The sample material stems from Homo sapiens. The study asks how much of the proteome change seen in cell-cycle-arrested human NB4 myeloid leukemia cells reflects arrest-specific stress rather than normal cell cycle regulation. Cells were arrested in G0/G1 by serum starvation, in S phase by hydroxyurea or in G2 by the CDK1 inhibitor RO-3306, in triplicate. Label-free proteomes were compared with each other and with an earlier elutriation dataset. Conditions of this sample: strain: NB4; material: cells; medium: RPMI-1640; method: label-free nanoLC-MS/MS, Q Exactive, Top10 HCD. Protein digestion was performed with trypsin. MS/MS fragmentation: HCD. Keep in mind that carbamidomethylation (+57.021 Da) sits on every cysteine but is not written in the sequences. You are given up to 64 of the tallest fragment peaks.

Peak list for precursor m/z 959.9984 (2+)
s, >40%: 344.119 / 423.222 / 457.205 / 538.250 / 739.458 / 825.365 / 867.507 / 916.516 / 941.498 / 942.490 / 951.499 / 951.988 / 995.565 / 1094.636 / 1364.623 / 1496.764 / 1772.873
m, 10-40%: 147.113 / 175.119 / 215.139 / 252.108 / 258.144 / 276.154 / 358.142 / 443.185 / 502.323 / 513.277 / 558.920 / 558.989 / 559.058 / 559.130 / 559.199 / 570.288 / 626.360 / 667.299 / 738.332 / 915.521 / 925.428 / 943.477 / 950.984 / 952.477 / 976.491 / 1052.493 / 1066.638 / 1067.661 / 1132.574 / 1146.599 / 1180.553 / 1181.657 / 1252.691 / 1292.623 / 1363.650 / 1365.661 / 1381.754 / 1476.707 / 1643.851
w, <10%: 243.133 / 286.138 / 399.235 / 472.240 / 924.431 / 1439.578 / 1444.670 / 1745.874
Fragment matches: {"147.113": "y1 +K", "276.154": "y2 +E", "423.222": "y3 +F", "538.250": "y4 +D", "667.299": "y5 +E", "738.332": "y6 +A", "825.365": "y7 +S", "924.431": "y8 +V", "1052.493": "y9 +Q", "1180.553": "y10 +Q", "399.235": "b3 +RLE", "513.277": "b4 +N", "626.360": "b5 +L", "739.458": "b6 +L", "867.507": "b7 +Q", "995.565": "b8 +Q", "1094.636": "b9 +V", "1181.657": "b10 +S", "1252.691": "b11 +A", "1381.754": "b12 +E", "1496.764": "b13 +D", "1643.851": "b14 +F", "1772.873": "b15 +E", "258.144": "y2-H2O", "1745.874": "y15-NH3", "1066.638": "a9", "950.984": "p-H2O²⁺", "951.499": "p-NH3²⁺", "215.139": "LE-CO internal", "243.133": "LE internal"}
Suggested sequence: RLENLLQQVSAEDFEK
P(correct): 99%
Could also be: nothing close
Mods: none; Monoisotopic mass: 1917.9796 Da; Share of listed intensity explained: 51%; Backbone bonds with an ion: 13 of 15; Source protein: Dedicator of cytokinesis protein 8 (DOCK8, Q8NF50); Residues: 209-224; Observed mass: 1917.982 Da